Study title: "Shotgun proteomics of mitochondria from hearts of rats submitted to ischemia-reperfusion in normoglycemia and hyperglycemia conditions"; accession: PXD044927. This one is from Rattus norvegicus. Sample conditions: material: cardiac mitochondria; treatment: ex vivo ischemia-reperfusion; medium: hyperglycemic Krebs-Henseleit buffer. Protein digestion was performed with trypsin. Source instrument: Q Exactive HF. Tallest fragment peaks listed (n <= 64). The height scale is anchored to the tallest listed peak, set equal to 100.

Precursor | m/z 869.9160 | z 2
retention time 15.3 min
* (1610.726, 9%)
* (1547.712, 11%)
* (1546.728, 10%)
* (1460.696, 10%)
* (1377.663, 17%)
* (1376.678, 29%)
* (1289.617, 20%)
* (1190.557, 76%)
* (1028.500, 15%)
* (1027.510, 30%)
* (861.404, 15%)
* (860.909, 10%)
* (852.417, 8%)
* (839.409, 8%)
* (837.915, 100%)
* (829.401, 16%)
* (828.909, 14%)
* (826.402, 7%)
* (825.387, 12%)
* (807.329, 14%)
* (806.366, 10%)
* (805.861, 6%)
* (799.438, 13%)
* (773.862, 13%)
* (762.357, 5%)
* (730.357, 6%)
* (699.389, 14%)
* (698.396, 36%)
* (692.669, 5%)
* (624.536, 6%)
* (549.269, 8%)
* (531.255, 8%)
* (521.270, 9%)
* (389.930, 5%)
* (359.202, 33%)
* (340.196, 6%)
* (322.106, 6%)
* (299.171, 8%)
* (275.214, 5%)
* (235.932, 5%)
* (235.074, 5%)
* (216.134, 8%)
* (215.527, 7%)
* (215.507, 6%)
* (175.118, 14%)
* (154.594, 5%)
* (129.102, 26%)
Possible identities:
  KSM[Oxidation]SVYC[Nethylmaleimide]TPNKPSR | 99%
Chemical formula: C73H119N21O24S2
Calculated mass: 1737.8178 Da
Precursor mass error: -0.2 ppm
Share of listed intensity explained: 71%
Bonds covered: 10 of 13
Precursor neutral mass: 1737.817 Da
Residues the ladder does not order: P9-K11, P12-S13
Peak labels: 837.915 parent-CH4SO²⁺ | 1190.557 y9 | 698.396 y6 | 359.202 y3 | 1027.510 y8 | 1376.678 y11 | 1289.617 y10 | 861.404 parent-NH3²⁺ | 175.118 y1 | 773.862 b13-H2O²⁺ | 799.438 y7 | 1547.712 b13-NH3 | 860.909 parent-H2O²⁺ | 806.366 y13²⁺ 13C | 1546.728 b13-H2O | 1610.726 y13 | 521.270 a5 | 531.255 b5-H2O | 299.171 b3-CH4SO | 216.134 b2 | 549.269 b5 | 805.861 y13²⁺ | 340.196 int PNK | 730.357 y12-CH4SO²⁺ | 322.106 int SM[Oxidation]S | 762.357 y12²⁺ | 235.074 int SM[Oxidation]